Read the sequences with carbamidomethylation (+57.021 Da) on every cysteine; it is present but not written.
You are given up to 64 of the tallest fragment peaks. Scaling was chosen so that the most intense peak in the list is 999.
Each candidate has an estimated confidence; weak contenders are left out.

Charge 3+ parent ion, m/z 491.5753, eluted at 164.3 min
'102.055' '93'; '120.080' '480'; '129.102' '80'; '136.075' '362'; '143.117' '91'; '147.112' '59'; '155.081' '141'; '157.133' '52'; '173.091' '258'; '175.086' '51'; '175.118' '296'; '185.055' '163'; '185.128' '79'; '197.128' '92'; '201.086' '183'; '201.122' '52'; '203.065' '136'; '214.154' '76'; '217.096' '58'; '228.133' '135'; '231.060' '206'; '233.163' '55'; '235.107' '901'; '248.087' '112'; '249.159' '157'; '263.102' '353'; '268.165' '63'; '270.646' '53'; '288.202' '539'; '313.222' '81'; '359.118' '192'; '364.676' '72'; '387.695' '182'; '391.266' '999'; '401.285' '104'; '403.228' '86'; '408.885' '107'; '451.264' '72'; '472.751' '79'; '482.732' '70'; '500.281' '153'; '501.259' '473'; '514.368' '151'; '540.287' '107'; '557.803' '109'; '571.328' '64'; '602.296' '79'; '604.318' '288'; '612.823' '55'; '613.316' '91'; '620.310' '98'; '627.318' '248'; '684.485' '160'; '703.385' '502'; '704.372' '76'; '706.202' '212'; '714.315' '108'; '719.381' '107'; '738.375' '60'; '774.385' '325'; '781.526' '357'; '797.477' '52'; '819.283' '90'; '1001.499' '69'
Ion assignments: y1 at 175.12, y2 at 288.20, y3 at 403.23, y4 at 540.29, y4(2+) at 270.65, y5 at 627.32, y6 at 774.39, y6(2+) at 387.70, y8(2+) at 472.75, y9(2+) at 501.26, y10(2+) at 557.80, b2 at 231.06, b3 at 359.12, y11-18(2+) at 612.82, y11-17(2+) at 613.32, a2 at 203.07, internal LGG at 228.13, Imm-F at 120.08
Proposed sequence: DDQLGGIFSHDIR
Reliability: almost certain
Modified residues: none | Intensity explained: 33% | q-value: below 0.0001 | Measured neutral mass: 1471.704 Da

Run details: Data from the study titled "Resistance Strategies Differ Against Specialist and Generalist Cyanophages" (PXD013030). Sample conditions: organism: Synechococcus; treatment: cyanophage infection. Digest: trypsin. Measured on Q Exactive (HCD).